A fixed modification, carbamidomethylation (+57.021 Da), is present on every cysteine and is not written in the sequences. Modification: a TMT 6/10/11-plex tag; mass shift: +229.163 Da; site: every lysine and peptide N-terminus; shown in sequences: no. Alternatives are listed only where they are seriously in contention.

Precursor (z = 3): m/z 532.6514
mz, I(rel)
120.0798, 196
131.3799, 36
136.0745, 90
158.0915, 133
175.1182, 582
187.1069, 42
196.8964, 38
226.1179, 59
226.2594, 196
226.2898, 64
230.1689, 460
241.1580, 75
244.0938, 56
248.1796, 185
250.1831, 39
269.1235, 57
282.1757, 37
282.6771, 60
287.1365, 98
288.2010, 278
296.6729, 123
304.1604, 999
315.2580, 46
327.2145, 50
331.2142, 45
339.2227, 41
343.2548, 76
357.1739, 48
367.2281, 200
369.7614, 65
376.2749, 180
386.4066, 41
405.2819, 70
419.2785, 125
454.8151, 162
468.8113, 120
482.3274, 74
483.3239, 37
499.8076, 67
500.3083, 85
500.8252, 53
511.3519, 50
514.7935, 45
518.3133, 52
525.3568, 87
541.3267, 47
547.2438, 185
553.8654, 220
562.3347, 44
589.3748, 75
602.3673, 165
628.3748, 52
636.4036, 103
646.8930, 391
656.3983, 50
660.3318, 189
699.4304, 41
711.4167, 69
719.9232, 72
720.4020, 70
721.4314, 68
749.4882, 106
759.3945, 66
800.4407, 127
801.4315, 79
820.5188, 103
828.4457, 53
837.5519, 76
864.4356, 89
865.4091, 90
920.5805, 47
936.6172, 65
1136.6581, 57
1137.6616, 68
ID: LRPGLAVLGADER
Confidence in the match: 0.99
Chemical formula: C67[13C]4H123N20[15N]O20
Mass error: -2.1 ppm
Explained intensity: 54%
Backbone bonds with an ion: 10 of 12
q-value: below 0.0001
Protein match: Hydroxyacylglutathione hydrolase-like protein (HAGHL, Q6PII5)
Location: 69-81
Protein's organism: Homo sapiens
Neutral mass: 1594.932 Da
Residues whose order the peaks leave open: P3-G4, L5-A6
Peak labels:
158.0915: y1-17
175.1182: y1
230.1689: intact tag
244.0938: internal-GAD
250.1831: b2^2+
287.1365: y2-17
304.1604: y2
315.2580: a1
327.2145: b4^2+
343.2548: b1
357.1739: internal-LGAD
419.2785: b6^2+
468.8113: b7^2+
482.3274: b2-17
525.3568: b8^2+
547.2438: y5
553.8654: b9^2+
589.3748: b10^2+
636.4036: b4-17
646.8930: b11^2+
660.3318: y6
711.4167: b12^2+
749.4882: b5-17
759.3945: y7
820.5188: b6-17
837.5519: b6
936.6172: b7

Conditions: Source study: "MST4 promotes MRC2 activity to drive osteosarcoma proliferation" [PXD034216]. Origin (species): Homo sapiens. Experimental condition: strain: SaOS-2; material: osteosarcoma cells; tmt mix: MST4 overexpression and empty vector control, three replicates each. The proteins underwent trypsin digestion. Peptides were fragmented with HCD and the spectra were recorded on Orbitrap Fusion.